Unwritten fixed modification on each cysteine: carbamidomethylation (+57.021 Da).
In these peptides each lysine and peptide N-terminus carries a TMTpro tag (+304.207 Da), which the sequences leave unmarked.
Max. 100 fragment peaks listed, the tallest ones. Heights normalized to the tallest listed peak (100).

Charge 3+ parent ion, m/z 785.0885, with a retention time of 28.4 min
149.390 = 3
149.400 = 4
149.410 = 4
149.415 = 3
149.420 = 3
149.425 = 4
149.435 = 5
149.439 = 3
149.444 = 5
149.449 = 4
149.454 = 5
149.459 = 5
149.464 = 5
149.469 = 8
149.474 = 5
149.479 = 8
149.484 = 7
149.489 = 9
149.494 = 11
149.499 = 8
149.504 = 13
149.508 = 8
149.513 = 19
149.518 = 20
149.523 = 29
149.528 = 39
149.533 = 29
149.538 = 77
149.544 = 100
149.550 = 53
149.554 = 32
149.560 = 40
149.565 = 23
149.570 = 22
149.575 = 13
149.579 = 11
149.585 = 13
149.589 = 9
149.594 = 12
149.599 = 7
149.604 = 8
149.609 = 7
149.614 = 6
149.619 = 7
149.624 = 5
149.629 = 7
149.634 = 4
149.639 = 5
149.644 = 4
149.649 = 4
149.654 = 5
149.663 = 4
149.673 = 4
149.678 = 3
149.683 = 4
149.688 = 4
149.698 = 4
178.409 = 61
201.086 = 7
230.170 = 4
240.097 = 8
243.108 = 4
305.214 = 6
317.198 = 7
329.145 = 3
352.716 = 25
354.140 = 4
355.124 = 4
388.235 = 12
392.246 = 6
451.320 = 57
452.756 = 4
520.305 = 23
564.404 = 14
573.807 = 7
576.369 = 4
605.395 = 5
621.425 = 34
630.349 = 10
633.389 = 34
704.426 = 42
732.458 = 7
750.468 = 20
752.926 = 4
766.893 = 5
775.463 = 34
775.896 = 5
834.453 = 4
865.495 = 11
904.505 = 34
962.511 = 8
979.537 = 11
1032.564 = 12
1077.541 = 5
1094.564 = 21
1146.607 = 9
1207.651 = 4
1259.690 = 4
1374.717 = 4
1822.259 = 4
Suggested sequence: SQIAAEQNLDNDEGLK (0.99)
Formula: C87[13C]14H167N23[15N]4O36
Backbone bonds with an ion: 15 of 15
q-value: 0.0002
From protein: Programmed cell death 6-interacting protein (PDCD6IP, Q8WUM4)
Taxon: Homo sapiens
Peptide ends: one end was not made by the enzyme
Order not shown by the fragments: none
Ions assigned:
y1 +K 451.320
y2 +L 564.404
y3 +G 621.425
y4 +E 750.468
y5 +D 865.495
y6 +N 979.537
y7 +D 1094.564
y8 +L 1207.651
b1 +S 392.246
b2 +Q 520.305
b3 +I 633.389
b4 +A 704.426
b5 +A 775.463
b6 +E 904.505
b7 +Q 1032.564
b8 +N 1146.607
b9 +L 1259.690
b10 +D 1374.717
y4-H2O 732.458
y6-NH3 962.511
y7-NH3 1077.541
a3 605.395
internal AEQ 329.145
cleaved tag 305.214

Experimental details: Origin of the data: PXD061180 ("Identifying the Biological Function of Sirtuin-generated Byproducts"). The sample material stems from Homo sapiens. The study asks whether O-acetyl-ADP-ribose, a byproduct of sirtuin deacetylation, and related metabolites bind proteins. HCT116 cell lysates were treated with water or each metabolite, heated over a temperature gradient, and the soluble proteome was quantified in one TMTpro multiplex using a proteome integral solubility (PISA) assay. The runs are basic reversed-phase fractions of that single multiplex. Experimental condition: strain: HCT116; material: cell lysate; extract: soluble fraction after 48-58 °C heat gradient; multiplexed treatments: water control, O-acetyl-ADP-ribose, ADP-ribose, nicotinamide, NAD, AMP (1 mM each). Proteins were digested with trypsin. The measurements used Orbitrap Fusion Lumos as the mass spectrometer and HCD for fragmentation.